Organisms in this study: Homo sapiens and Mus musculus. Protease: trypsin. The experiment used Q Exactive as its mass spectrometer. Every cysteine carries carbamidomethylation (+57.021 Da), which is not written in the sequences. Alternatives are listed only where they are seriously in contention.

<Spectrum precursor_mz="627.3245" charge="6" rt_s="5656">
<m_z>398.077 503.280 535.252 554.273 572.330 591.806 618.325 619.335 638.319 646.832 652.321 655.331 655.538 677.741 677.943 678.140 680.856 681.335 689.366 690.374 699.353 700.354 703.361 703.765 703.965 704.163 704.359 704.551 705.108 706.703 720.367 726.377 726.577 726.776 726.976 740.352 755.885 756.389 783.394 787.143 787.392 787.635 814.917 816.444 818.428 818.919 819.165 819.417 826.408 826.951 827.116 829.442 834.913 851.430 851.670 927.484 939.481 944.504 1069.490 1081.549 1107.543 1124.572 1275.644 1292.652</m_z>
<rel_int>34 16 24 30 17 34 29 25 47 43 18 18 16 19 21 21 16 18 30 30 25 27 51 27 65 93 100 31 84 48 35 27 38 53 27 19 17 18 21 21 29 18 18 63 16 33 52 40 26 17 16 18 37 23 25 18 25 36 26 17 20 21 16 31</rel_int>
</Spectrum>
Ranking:
1. MLLEKDVNPGGKEETPGQRPAVTETHQLAELNEK (confidence 0.90)
Mods: none
Formula: C160H264N46O56S
Monoisotopic mass: 3757.8945 Da
Precursor mass error: +2.3 ppm
Matched intensity: 22%
Bonds covered: 13 of 33
Measured neutral mass: 3757.903 Da
Order taken from the database: M1-V7, P9-K12, E14-T15, P16-P20, V22-E24, A29-E30, L31-K34
Assigned peaks:
503.280 y4+
591.806 y10++
703.361 y6+
706.703 y19+++
726.377 b20+++
756.389 y13++
783.394 y21+++
816.444 y7+
826.408 y22+++
829.442 b7+
927.484 y8-NH3+
939.481 y26+++
944.504 y8+
1081.549 y9+
1124.572 b21++